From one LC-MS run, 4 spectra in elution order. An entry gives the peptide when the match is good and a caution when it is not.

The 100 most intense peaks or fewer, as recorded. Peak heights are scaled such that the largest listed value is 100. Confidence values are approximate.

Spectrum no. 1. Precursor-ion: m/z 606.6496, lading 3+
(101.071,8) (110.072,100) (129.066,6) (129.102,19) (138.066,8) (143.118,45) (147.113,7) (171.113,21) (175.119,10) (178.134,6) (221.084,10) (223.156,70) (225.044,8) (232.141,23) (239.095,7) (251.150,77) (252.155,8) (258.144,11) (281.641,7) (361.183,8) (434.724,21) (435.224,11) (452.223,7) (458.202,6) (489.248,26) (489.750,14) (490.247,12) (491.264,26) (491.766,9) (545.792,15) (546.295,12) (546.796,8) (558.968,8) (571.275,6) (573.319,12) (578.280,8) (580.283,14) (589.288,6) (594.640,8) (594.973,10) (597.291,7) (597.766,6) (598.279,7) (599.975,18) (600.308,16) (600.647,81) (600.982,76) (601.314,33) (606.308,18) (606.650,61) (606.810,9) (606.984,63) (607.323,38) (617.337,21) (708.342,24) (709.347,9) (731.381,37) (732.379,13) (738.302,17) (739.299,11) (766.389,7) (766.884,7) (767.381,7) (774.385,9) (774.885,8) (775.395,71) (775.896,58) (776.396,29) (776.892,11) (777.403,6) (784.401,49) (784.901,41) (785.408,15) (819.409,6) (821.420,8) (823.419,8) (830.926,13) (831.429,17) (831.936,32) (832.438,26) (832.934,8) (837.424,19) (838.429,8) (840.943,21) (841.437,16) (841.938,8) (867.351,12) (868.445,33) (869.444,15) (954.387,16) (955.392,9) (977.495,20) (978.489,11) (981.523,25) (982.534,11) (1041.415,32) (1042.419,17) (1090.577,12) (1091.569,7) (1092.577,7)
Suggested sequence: unidentified
Observed mass: 1816.927 Da

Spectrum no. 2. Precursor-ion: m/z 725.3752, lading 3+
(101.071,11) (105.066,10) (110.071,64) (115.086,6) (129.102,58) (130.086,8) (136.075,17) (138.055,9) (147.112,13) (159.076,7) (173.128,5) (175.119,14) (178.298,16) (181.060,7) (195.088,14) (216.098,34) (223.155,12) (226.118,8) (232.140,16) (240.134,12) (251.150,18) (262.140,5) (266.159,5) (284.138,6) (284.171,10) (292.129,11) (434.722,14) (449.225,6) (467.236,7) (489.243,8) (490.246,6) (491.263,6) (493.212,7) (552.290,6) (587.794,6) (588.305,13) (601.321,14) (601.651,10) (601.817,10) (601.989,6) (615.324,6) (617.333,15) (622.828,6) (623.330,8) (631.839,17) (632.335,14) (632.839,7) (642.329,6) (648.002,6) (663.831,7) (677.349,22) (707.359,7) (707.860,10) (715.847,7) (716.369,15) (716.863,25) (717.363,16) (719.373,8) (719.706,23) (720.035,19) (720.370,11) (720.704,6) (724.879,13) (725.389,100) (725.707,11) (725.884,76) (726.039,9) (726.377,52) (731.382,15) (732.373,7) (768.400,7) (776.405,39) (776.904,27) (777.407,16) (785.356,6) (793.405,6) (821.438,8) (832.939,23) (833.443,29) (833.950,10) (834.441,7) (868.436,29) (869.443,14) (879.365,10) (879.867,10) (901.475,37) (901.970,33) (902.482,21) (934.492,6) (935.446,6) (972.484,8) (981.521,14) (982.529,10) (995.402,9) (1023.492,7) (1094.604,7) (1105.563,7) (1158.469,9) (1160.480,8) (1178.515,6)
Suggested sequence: SQ[+0.9840]RHLGGSQQLLHNKQEGR (fairly high)
PTMs: deamidation on Q2
Monoisotopic mass: 2173.1101 Da
Error: -2.9 ppm
Observed mass: 2173.104 Da
Explained peaks: 101.071 [Imm-Q]; 110.071 [Imm-H]; 175.119 [y1]; 232.140 [y2]; 434.722 [y7 2+]; 489.243 [y4]; 491.263 [y8 2+]; 493.212 [b4-NH3]; 588.305 [b11-H2O 2+]; 601.321 [y16 3+]; 601.651 [y16 3+ isotope]; 601.989 [y16 3+ 2nd isotope]; 617.333 [y5]; 623.330 [b5]; 719.373 [y12 2+]; 719.706 [parent-NH3 3+]; 720.035 [parent-NH3 3+ isotope]; 720.370 [parent-NH3 3+ 2nd isotope]; 720.704 [parent-NH3 3+ 3rd isotope]; 731.382 [y6]; 776.405 [y14 2+]; 776.904 [y14 2+ isotope]; 777.407 [y14 2+ 2nd isotope]; 832.939 [y15 2+]; 833.443 [y15 2+ isotope]; 833.950 [y15 2+ 2nd isotope]; 868.436 [y7]; 869.443 [y7 isotope]; 901.475 [y16 2+]; 901.970 [y16 2+ isotope]; 935.446 [b9-NH3]; 981.521 [y8]; 982.529 [y8 isotope]; 1094.604 [y9]

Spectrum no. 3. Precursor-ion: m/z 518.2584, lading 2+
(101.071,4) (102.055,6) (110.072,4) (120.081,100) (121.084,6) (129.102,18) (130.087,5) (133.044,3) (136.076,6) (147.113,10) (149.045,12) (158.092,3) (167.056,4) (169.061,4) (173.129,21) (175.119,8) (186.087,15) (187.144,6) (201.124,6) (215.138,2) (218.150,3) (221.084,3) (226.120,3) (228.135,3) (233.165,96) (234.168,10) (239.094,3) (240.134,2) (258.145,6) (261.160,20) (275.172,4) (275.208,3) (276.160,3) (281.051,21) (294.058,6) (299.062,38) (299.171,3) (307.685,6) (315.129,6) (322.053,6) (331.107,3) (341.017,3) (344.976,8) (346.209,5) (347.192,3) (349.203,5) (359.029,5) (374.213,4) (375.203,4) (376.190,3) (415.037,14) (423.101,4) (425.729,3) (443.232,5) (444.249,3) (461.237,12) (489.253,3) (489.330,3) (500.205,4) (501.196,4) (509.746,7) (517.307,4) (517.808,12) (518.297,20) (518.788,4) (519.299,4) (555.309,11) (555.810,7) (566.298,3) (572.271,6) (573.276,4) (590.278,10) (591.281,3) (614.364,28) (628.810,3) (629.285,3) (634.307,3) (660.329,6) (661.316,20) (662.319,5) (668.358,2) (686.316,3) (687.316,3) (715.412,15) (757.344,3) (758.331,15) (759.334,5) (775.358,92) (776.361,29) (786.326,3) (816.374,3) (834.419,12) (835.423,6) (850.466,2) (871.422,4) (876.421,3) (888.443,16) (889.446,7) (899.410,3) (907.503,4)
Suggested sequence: FLNAEN[+0.9840]AQK (fairly high); alternatively FLNAENAQ[+0.9840]K (very low)
PTMs: deamidation on N6
Monoisotopic mass: 1034.5033 Da
Error: -1.0 ppm
Observed mass: 1034.502 Da
Explained peaks (top candidate): 101.071 [Imm-Q]; 102.055 [Imm-E]; 120.081 [Imm-F]; 121.084 [Imm-F isotope]; 129.102 [y1-H2O]; 130.087 [y1-NH3]; 147.113 [y1]; 158.092 [internal-NA-CO]; 186.087 [internal-NA]; 228.135 [internal-LN]; 233.165 [a2]; 234.168 [a2 isotope]; 258.145 [y2-NH3]; 261.160 [b2]; 275.172 [y2]; 299.171 [internal-LNA]; 315.129 [internal-NAE]; 346.209 [y3]; 375.203 [b3]; 461.237 [y4]; 509.746 [parent-NH3 2+]; 572.271 [y5-H2O]; 573.276 [y5-H2O isotope]; 590.278 [y5]; 591.281 [y5 isotope]; 661.316 [y6]; 662.319 [y6 isotope]; 757.344 [y7-H2O]; 758.331 [y7-NH3]; 759.334 [y7-NH3 isotope]; 775.358 [y7]; 776.361 [y7 isotope]; 871.422 [y8-NH3]; 888.443 [y8]; 889.446 [y8 isotope]

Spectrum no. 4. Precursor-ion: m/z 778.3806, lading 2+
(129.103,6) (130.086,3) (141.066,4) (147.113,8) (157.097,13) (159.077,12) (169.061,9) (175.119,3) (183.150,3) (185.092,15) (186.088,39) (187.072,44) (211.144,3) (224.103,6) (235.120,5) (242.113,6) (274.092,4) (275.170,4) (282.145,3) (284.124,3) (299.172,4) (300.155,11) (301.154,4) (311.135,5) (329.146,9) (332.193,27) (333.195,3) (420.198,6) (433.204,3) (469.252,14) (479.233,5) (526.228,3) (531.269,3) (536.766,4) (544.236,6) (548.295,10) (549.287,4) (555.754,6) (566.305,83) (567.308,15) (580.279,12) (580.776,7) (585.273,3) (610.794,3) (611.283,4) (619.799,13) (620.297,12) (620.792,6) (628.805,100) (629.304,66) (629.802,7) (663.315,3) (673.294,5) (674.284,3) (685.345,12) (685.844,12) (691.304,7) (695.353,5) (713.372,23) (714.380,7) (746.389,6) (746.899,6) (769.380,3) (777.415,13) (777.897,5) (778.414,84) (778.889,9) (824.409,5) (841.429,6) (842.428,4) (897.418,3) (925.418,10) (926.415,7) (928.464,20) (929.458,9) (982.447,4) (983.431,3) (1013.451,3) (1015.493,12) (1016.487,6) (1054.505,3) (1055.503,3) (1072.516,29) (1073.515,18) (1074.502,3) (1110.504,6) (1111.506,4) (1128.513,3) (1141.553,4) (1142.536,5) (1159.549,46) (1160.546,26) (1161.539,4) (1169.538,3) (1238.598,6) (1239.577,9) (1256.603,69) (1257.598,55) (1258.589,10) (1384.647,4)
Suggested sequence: GQ[+0.9840]LPSGSSQFPHGQK (fairly high)
PTMs: deamidation on Q2
Monoisotopic mass: 1554.7427 Da
Error: +2.6 ppm
Observed mass: 1554.747 Da
Explained peaks: 129.103 [y1-H2O]; 130.086 [y1-NH3]; 147.113 [y1]; 157.097 [internal-PS-CO]; 159.077 [a2]; 169.061 [b2-H2O]; 183.150 [internal-LP-CO]; 185.092 [internal-PS]; 186.088 [internal-GQ]; 187.072 [b2]; 211.144 [internal-LP]; 224.103 [internal-PSG-H2O]; 235.120 [internal-PH]; 242.113 [internal-PSG]; 275.170 [y2]; 282.145 [b3-H2O]; 300.155 [b3]; 329.146 [internal-PSGS]; 332.193 [y3]; 333.195 [y3 isotope]; 420.198 [internal-PHGQ]; 469.252 [y4]; 536.766 [y10 2+]; 544.236 [internal-PSGSSQ]; 566.305 [y5]; 567.308 [y5 isotope]; 580.279 [y11 2+]; 580.776 [y11 2+ isotope]; 619.799 [y12-H2O 2+]; 620.297 [y12-H2O 2+ isotope]; 628.805 [y12 2+]; 629.304 [y12 2+ isotope]; 629.802 [y12 2+ 2nd isotope]; 685.345 [y13 2+]; 685.844 [y13 2+ isotope]; 713.372 [y6]; 714.380 [y6 isotope]; 769.380 [parent-H2O 2+]; 824.409 [y7-NH3]; 841.429 [y7]; 842.428 [y7 isotope]; 928.464 [y8]; 1015.493 [y9]; 1054.505 [y10-H2O]; 1055.503 [y10-H2O isotope]; 1072.516 [y10]; 1073.515 [y10 isotope]; 1159.549 [y11]; 1160.546 [y11 isotope]; 1238.598 [y12-H2O]; 1239.577 [y12-NH3]; 1256.603 [y12]; 1257.598 [y12 isotope]

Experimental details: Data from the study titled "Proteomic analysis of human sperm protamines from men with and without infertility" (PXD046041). Derived from Homo sapiens. Hypotonic sperm lysis, reduction/alkylation, HCl acid extraction and TCA precipitation of protamines; SDS-PAGE protamine 1/2 bands digested with trypsin, chymotrypsin or elastase; nanoLC C18 30 min gradient, Orbitrap Fusion Lumos data-dependent MS/MS. Protein cleavage by trypsin. Data were collected on Orbitrap Fusion Lumos.